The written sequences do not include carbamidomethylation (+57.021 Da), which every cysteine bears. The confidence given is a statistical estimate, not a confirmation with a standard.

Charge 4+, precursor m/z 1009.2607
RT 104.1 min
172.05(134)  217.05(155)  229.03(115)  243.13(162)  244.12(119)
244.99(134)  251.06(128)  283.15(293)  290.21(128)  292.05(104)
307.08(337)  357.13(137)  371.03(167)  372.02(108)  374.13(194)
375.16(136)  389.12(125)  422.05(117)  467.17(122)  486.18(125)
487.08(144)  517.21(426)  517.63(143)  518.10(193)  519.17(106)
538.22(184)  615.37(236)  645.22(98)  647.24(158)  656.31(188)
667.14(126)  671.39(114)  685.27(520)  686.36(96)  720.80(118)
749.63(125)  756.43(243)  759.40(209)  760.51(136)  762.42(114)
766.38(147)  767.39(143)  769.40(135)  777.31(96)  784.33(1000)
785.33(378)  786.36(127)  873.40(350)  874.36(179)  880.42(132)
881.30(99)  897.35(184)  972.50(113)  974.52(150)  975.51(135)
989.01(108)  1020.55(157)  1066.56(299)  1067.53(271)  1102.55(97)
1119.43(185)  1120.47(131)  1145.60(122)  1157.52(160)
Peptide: LHTDAFVPGQPFELQFLVLENEYQVFVNNKPICQ - 0.99
Monoisotopic mass: 4033.0084 Da | Precursor mass error: +1.3 ppm | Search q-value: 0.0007 | Measured neutral mass: 4033.014 Da
What each peak is:
m/z 251.06: b2
m/z 307.08: y2
m/z 467.17: b4
m/z 517.21: y4
m/z 538.22: b5
m/z 645.22: y5
m/z 685.27: b6
m/z 686.36: b6 M+1
m/z 759.40: y6
m/z 766.38: b7-18
m/z 784.33: b7
m/z 785.33: b7 M+1
m/z 873.40: y7
m/z 874.36: y7 M+1
m/z 972.50: y8
m/z 1020.55: b18(2+)
m/z 1066.56: b10
m/z 1102.55: y9-17
m/z 1119.43: y9
m/z 1120.47: y9 M+1
m/z 1145.60: b11-18

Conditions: Enzyme: trypsin. Fragmentation used: HCD. Expect fragment mass errors of up to 0.5 m/z.